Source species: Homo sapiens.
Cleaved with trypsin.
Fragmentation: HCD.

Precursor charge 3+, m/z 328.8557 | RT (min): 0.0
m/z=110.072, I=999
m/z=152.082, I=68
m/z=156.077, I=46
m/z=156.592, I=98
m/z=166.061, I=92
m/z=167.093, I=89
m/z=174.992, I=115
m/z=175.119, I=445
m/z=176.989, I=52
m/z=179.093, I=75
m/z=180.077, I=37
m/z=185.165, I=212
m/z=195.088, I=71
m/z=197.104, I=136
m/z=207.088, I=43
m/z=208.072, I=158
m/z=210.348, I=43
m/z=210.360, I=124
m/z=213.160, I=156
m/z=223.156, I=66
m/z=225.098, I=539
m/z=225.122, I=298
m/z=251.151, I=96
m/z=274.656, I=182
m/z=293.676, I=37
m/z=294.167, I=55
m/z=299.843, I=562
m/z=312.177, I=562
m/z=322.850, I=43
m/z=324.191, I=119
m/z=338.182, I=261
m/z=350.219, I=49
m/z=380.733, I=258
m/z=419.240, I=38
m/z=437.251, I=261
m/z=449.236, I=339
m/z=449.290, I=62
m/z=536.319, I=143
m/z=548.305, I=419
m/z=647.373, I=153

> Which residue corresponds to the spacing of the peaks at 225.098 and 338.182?
Delta = 113.084; match: leucine or isoleucine (L/I) (residue mass 113.084).

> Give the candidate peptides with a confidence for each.
SHLVVHHR
Match probability: 0.99
Competing matches: none found

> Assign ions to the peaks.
[(110.072, "imm(H)"), (156.592, "y2^2+"), (175.119, "y1"), (185.165, "int(LV-CO)"), (197.104, "a2"), (207.088, "b2-H2O"), (213.160, "int(LV)"), (223.156, "int(HL-CO)"), (225.098, "b2"), (225.122, "y3^2+"), (251.151, "int(HL)"), (274.656, "y4^2+"), (294.167, "y2-H2O"), (299.843, "y7^3+"), (312.177, "y2"), (322.850, "p-H2O^3+"), (324.191, "y5^2+"), (338.182, "b3"), (350.219, "int(HLV)"), (380.733, "y6^2+"), (419.240, "b4-H2O"), (437.251, "b4"), (449.236, "y3"), (449.290, "int(HLVV)"), (536.319, "b5"), (548.305, "y4"), (647.373, "y5")]